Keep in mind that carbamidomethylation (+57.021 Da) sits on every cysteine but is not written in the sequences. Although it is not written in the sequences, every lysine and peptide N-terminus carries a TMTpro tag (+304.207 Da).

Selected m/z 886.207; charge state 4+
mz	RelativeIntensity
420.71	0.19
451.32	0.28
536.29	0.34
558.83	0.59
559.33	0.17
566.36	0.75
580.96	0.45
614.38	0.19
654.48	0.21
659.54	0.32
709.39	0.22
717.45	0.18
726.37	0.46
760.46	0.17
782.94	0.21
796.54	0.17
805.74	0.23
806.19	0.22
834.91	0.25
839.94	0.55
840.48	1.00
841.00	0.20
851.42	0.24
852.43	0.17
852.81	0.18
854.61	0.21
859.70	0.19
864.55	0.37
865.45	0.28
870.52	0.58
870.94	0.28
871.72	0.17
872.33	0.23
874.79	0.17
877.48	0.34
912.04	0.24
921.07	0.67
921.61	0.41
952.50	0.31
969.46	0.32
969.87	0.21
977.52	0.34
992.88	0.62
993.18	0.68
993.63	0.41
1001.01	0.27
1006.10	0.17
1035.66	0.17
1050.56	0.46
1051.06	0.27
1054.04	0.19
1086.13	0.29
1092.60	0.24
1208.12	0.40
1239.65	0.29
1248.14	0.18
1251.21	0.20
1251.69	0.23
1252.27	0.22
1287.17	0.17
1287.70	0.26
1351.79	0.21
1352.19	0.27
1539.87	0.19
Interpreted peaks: 451.32 [y1]; 566.36 [y2]; 726.37 [y3]; 840.48 [y4]; 420.71 [y4 2+]; 969.46 [y5]; 851.42 [y12 2+]; 760.46 [b4]; 654.48 [b9 2+]; 870.52 [b10 2+]; 921.07 [b11 2+]; 1001.01 [b12 2+]; 1050.56 [b13 2+]; 1086.13 [b14 2+]; 1208.12 [b16 2+]; 1251.69 [b17 2+]; 1287.17 [b18 2+]; 1352.19 [b19 2+]; 709.39 [y3-NH3]; 614.38 [b3-NH3]; 912.04 [b11-H2O 2+]
Match: LVNEVTEFAKTCVADESAENCDK, 99%
Modified residues: only the fixed ones | Bonds covered: 14 of 22 | Observed mass: 3540.799 Da

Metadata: Taxon: Macaca mulatta. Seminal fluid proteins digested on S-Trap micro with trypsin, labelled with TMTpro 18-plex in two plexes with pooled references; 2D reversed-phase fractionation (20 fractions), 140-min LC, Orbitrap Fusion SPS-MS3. The proteins underwent trypsin digestion. Acquisition was done on Orbitrap Fusion. Low-resolution MS/MS; allow 0.5 m/z on fragment masses.